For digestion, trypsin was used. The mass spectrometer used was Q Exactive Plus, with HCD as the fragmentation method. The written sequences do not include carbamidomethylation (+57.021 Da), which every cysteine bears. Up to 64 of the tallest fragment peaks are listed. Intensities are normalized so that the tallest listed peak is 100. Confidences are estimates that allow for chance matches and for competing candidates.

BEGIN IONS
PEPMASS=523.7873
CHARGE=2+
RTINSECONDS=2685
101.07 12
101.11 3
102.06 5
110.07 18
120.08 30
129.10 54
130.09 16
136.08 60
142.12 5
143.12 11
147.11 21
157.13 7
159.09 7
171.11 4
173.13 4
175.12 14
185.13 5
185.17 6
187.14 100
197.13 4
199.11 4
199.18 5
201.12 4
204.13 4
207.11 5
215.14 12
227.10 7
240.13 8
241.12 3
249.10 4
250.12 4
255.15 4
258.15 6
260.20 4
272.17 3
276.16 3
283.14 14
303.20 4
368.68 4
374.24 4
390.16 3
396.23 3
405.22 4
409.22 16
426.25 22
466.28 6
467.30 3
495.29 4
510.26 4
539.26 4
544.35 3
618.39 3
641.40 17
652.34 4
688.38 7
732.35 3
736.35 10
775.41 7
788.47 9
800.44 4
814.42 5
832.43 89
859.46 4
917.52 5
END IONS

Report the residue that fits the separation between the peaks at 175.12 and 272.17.
They sit 97.05 apart, and that matches proline (P) (residue mass 97.05).

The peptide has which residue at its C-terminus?
Arginine, R.

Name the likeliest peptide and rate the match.
#1 TIGSYVPGPR (99%)

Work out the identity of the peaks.
a2 at 187.14 | y8 at 832.43 | imm. Y at 136.08 | y4 at 426.25 | y4-NH3 at 409.22 | y1 at 175.12 | b2 at 215.14 | internal-IG-CO at 143.12 | internal-IGS-H2O at 240.13 | y6 at 688.38 | internal-IGS at 258.15 | y8-H2O at 814.42 | b2-H2O at 197.13 | internal-IG at 171.11 | y2-NH3 at 255.15 | y2 at 272.17

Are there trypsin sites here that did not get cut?
None present.